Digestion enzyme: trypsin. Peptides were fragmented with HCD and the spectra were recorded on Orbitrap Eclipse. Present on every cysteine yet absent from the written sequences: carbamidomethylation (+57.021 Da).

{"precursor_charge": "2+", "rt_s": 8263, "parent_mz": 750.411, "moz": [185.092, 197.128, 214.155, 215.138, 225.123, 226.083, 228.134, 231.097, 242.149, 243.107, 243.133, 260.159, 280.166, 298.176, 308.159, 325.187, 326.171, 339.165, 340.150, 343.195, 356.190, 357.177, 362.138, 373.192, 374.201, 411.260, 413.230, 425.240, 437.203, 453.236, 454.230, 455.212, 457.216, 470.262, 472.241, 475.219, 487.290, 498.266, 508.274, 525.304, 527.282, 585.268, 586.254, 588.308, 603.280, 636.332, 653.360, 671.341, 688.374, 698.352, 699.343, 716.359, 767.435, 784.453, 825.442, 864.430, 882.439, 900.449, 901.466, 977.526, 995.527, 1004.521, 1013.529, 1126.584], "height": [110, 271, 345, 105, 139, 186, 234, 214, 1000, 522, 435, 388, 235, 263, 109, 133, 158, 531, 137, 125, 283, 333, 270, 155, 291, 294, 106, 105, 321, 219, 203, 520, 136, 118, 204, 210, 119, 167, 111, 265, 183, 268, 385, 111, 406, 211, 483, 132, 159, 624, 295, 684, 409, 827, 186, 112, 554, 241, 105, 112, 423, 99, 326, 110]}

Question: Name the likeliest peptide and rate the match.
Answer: QLTEMLPSILNQL
Confidence in the match: high, 99%

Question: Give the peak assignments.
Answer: 242.149: b2 | 784.453: y7 | 716.359: b6 | 698.352: b6-H2O | 882.439: b8-H2O | 243.107: internal NQ | 455.212: b4-NH3 | 653.360: internal PSILNQ | 243.133: y2-NH3 | 995.527: b9-H2O | 767.435: y7-NH3 | 603.280: b5 | 260.159: y2 | 586.254: b5-NH3 | 214.155: a2 | 357.177: y3-NH3 | 1013.529: b9 | 699.343: b6-NH3 | 411.260: internal LPSI | 374.201: y3 | 356.190: y3-H2O | 197.128: internal LT-H2O | 362.138: internal TEM | 585.268: b5-H2O | 525.304: internal PSILN | 298.176: internal LPS | 900.449: b8 | 280.166: internal LPS-H2O | 228.134: internal LN | 231.097: internal TE | 475.219: internal LTEM | 472.241: b4 | 454.230: b4-H2O | 326.171: b3-NH3 | 225.123: b2-NH3 | 325.187: b3-H2O | 343.195: b3 | 487.290: y4 | 470.262: y4-NH3 | 185.092: internal PS | 215.138: internal LT